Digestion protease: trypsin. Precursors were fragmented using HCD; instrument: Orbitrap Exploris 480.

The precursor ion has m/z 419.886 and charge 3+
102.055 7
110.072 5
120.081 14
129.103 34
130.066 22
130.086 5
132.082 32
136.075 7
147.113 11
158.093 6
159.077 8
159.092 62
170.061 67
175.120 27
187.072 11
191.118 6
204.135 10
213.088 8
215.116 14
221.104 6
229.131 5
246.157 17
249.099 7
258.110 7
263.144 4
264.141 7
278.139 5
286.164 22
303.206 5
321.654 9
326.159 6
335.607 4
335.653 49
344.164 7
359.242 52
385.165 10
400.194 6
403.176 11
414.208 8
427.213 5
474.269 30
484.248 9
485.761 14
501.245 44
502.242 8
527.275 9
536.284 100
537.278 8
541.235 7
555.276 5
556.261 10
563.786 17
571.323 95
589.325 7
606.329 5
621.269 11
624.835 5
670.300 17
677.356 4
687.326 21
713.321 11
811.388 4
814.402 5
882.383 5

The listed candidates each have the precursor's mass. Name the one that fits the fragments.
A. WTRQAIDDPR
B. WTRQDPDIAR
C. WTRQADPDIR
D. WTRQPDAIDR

WTRQDPDIAR, listed as B. Matched b and y fragment ions: 4 for A, 11 for B, 4 for C and 5 for D.

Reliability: secure, 99%
Peak assignments: y1-NH3 158.093, immonium W 159.092, y1 175.120, internal DP 213.088, y2-NH3 229.131, y2 246.157, b4-NH3++ 278.139, y5++ 286.164, b5-NH3++ 335.653, b5++ 344.164, y3 359.242, internal RQD 400.194, parent-NH3+++ 414.208, b3-NH3 427.213, y4 474.269, y8++ 485.761, internal TRQD 501.245, y9-H2O++ 527.275, y9++ 536.284, b4-NH3 555.276, y5 571.323, b5-NH3 670.300, b5 687.326, y7 814.402, b7-NH3 882.383